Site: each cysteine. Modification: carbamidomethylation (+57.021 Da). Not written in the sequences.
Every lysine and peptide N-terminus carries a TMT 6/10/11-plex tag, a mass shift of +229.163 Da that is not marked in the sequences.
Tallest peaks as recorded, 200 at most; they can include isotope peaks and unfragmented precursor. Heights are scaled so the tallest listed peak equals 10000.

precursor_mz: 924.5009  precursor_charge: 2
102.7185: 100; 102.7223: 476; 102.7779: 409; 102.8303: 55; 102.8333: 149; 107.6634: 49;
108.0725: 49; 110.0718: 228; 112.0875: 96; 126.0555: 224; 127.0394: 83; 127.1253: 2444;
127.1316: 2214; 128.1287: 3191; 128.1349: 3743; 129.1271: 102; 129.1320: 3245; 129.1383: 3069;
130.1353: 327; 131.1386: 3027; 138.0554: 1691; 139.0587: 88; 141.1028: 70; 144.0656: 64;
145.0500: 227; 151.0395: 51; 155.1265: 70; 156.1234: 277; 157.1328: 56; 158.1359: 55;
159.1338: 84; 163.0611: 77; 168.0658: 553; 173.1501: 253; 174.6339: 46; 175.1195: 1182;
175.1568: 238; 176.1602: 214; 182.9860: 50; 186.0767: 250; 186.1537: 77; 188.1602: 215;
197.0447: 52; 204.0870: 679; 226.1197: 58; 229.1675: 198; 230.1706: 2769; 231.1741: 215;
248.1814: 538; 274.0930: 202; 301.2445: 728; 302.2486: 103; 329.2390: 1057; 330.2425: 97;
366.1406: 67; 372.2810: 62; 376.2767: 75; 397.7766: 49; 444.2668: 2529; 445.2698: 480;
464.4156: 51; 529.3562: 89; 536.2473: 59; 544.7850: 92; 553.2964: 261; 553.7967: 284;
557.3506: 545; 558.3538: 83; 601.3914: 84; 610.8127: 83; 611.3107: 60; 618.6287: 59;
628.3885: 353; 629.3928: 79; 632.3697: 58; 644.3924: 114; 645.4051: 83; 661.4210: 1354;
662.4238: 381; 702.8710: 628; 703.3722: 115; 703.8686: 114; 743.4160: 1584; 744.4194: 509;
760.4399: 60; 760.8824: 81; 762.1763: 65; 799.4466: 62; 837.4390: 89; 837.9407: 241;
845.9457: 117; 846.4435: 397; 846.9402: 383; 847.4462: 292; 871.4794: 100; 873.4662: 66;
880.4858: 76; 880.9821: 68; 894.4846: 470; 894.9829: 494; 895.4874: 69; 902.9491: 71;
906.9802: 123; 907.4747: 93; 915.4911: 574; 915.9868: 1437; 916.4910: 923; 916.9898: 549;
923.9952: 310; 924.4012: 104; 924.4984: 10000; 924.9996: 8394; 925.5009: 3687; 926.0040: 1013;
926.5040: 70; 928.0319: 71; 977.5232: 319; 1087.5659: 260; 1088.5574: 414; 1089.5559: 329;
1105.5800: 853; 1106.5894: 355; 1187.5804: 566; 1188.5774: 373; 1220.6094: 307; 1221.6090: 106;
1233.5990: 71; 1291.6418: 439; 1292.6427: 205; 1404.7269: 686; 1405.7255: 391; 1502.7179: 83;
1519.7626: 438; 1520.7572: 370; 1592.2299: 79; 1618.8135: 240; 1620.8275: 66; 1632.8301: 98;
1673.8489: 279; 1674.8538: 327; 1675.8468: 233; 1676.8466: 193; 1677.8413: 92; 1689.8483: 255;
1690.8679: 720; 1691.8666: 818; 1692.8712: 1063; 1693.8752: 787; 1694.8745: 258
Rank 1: VDIADQSNDKER [near certain, 99%]
Molecular formula: C71[13C]8H132N20[15N]2O28 | Calculated monoisotopic mass: 1846.9790 Da | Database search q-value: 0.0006 | Taxon: Oreochromis niloticus | Measured neutral mass: 1846.987 Da
Assigned peaks:
| m/z | ion |
|---|---|
| 112.0875 | Imm-R-17 |
| 127.1253 | reporter |
| 127.1316 | reporter |
| 128.1287 | reporter |
| 128.1349 | reporter |
| 129.1271 | reporter |
| 129.1320 | reporter |
| 129.1383 | reporter |
| 130.1353 | reporter |
| 131.1386 | reporter |
| 175.1195 | y1 |
| 230.1706 | tag ion |
| 231.1741 | tag ion+i |
| 301.2445 | a1 |
| 302.2486 | a1+i |
| 329.2390 | b1 |
| 330.2425 | b1+i |
| 444.2668 | b2 |
| 445.2698 | b2+i |
| 529.3562 | a3 |
| 544.7850 | y7-17(2+) |
| 553.2964 | y7(2+) |
| 553.7967 | y7(2+)+i |
| 557.3506 | b3 |
| 558.3538 | b3+i |
| 610.8127 | y8(2+) |
| 611.3107 | y8(2+)+i |
| 628.3885 | b4 |
| 629.3928 | b4+i |
| 644.3924 | y3-17 |
| 661.4210 | y3 |
| 662.4238 | y3+i |
| 702.8710 | y10(2+) |
| 703.3722 | y10(2+)+i |
| 703.8686 | y10(2+)+2i |
| 743.4160 | b5 |
| 744.4194 | b5+i |
| 837.4390 | b11(2+) |
| 871.4794 | b6 |
| 873.4662 | y5-17 |
| 915.4911 | precursor-18(2+) |
| 915.9868 | precursor-17(2+) |
| 916.4910 | precursor-17(2+)+i |
| 916.9898 | precursor-17(2+)+2i |
| 924.4984 | precursor(2+) |
| 924.9996 | precursor(2+)+i |
| 925.5009 | precursor(2+)+2i |
| 926.0040 | precursor(2+)+3i |
| 977.5232 | y6 |
| 1087.5659 | y7-18 |
| 1088.5574 | y7-17 |
| 1089.5559 | y7-17+i |
| 1105.5800 | y7 |
| 1106.5894 | y7+i |
| 1187.5804 | b9 |
| 1188.5774 | b9+i |
| 1220.6094 | y8 |
| 1221.6090 | y8+i |
| 1291.6418 | y9 |
| 1292.6427 | y9+i |
| 1404.7269 | y10 |
| 1405.7255 | y10+i |
| 1502.7179 | y11-17 |
| 1519.7626 | y11 |
| 1520.7572 | y11+i |

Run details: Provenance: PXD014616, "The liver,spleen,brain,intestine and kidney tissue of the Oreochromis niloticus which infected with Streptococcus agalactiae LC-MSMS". The sample material stems from Oreochromis niloticus niloticus. Sample details: fraction: 5. Protease used: trypsin. MS instrument: Q Exactive | fragmentation: HCD.